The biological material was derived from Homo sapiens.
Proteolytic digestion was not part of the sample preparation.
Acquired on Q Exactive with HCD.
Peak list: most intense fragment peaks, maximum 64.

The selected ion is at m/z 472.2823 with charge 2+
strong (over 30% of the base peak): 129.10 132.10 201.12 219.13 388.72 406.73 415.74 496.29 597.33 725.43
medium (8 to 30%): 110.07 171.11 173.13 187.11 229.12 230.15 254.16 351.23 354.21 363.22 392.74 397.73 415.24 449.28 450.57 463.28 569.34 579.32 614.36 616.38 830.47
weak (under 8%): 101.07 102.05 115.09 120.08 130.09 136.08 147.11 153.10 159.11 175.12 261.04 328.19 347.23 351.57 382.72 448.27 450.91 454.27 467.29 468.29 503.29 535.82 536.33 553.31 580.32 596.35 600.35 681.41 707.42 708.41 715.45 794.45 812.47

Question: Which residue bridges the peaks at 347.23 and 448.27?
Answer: The difference is 101.04, which corresponds to threonine (T), residue mass 101.05.

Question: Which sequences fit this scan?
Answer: PRLETKSL
Estimated confidence: 99%

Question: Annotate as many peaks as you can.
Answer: y1 at 132.10, y2 at 219.13, y3 at 347.23, y4 at 448.27, b2 at 254.16, b4 at 496.29, b5 at 597.33, b6 at 725.43, b6++ at 363.22, b7 at 812.47, b7++ at 406.73, y2-H2O at 201.12, y7-NH3++ at 415.24, b5-H2O at 579.32, b6-H2O at 707.42, b6-NH3 at 708.41, b6-H2O++ at 354.21, b7-H2O at 794.45, b7-H2O++ at 397.73, a4 at 468.29, a5 at 569.34, parent-H2O++ at 463.28, internal TK at 230.15, immonium E at 102.05

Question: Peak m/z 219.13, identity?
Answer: The signal at m/z 219.13 is annotated y2: the last 2 residues (SL), charge 1+.

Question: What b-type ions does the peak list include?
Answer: b2, b4, b5, b6 and b7.

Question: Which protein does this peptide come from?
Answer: RNA demethylase ALKBH5 (ALKBH5, Q6P6C2), residues 290 to 297.